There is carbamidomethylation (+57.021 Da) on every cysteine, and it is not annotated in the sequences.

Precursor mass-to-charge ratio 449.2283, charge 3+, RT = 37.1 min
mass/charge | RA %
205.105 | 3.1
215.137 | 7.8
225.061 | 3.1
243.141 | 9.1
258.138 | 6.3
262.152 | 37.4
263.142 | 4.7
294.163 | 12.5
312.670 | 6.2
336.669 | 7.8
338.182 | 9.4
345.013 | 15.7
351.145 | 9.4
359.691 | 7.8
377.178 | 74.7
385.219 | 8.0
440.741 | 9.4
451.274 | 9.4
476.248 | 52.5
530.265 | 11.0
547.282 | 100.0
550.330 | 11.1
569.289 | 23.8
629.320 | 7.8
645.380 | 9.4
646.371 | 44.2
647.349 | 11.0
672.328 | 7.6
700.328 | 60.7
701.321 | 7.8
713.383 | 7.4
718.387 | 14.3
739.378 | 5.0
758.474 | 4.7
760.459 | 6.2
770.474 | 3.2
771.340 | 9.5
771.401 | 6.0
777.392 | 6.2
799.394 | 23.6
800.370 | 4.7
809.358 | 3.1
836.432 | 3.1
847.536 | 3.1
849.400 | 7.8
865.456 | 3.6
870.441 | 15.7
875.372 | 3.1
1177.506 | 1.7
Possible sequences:
- FQHGVMVAVDSR | 0.99
Mods: none
Explained intensity: 59%
Observed mass: 1344.663 Da
Order taken from the database: F1-V5, S11-R12
Fragment ions:
mz,ion
262.152,y2+
377.178,y3+
476.248,y4+
547.282,y5+
777.392,y7+
569.289,b5+
700.328,b6+
799.394,b7+
870.441,b8+
530.265,y5-NH3+
629.320,y6-NH3+
672.328,a6+
771.401,a7+

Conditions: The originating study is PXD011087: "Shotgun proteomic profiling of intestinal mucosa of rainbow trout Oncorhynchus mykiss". Organism: Oncorhynchus mykiss. Rainbow trout were bath-exposed to Yersinia ruckeri biotype 1 (CSF007-82) or biotype 2 (A7959-11), or mock-exposed to sterile broth, and the posterior intestinal mucosa was sampled to profile proteome changes. Pools of three fish form three biological replicates per group; these runs are the information-dependent acquisition runs at 3 days post exposure. Enzyme used for proteolysis: trypsin. The mass spectrometer was TripleTOF 5600.